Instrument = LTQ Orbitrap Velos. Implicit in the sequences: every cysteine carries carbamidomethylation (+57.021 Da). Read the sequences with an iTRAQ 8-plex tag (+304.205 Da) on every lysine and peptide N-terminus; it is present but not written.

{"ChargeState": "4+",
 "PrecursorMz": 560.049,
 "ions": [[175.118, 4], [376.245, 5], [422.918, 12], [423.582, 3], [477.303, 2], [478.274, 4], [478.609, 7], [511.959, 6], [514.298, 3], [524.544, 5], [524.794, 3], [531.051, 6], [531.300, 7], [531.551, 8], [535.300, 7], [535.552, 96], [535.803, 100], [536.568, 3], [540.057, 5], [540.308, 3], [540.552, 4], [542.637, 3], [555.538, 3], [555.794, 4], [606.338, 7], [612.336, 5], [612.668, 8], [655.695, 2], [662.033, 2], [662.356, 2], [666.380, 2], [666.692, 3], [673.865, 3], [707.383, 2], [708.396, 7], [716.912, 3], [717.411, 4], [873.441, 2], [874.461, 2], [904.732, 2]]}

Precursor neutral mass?
Mass (neutral) 2236.167 Da, computed as (m/z − 1.00728) × 4.

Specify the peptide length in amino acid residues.
Residue count: 16.

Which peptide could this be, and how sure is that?
#1 ATETPS[+79.9663]PVRPFRPLER: 95%

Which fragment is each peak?
175.118 [y1] | 514.298 [y4] | 535.803 [y8^2+] | 422.918 [y10^3+] | 376.245 [b1] | 477.303 [b2] | 606.338 [b3] | 707.383 [b4] | 716.912 [y12-H3PO4^2+] | 535.552 [p-H3PO4^4+] | 555.538 [p-H2O^4+] | 555.794 [p-NH3^4+] | 717.411 [y12-H3PO4^2+ M+1]

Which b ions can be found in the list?
b1, b2, b3 and b4.

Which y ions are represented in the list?
y1, y4, y8 and y10.